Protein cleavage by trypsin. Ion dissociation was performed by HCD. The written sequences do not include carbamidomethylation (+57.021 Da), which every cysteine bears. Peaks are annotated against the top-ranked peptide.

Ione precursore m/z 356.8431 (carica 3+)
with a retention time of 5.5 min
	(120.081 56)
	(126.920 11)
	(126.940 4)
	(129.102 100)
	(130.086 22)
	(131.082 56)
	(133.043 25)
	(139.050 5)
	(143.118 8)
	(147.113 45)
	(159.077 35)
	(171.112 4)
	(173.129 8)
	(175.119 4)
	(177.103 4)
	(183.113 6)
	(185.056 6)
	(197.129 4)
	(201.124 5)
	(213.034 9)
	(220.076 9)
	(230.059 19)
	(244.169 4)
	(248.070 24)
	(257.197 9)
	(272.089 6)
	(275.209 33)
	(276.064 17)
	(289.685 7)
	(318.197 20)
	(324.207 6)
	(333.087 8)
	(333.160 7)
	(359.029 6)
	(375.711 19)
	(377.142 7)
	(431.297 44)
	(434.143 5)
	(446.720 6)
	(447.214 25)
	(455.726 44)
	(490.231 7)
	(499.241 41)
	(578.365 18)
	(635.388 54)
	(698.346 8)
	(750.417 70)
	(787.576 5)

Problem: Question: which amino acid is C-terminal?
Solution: Lysine, K.

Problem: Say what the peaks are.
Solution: imm. F = 120.08, y1-H2O+ = 129.10, y1-NH3+ = 130.09, a2+ = 131.08, imm. C(cam) = 133.04, y1+ = 147.11, b2+ = 159.08, internal-SC-CO = 220.08, internal-SC-H2O = 230.06, internal-SC = 248.07, y2-H2O+ = 257.20, y2+ = 275.21, internal-CD = 276.06, y5++ = 289.69, y6++ = 318.20, internal-CDG = 333.09, y7++ = 375.71, internal-DGFG = 377.14, y4+ = 431.30, y8-H2O++ = 446.72, y8-NH3++ = 447.21, y8++ = 455.73, y9-H2O++ = 490.23, y9++ = 499.24, y5+ = 578.37, y6+ = 635.39, y7+ = 750.42

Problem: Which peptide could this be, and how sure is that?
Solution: ASCDGFGVKK
Confidence: 0.99

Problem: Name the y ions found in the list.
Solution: y1, y2, y4, y5, y6, y7, y8 and y9.

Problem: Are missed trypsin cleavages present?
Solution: 1 (after K9).

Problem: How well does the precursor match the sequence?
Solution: Theoretical m/z = 356.8429, thus error = +0.5 ppm.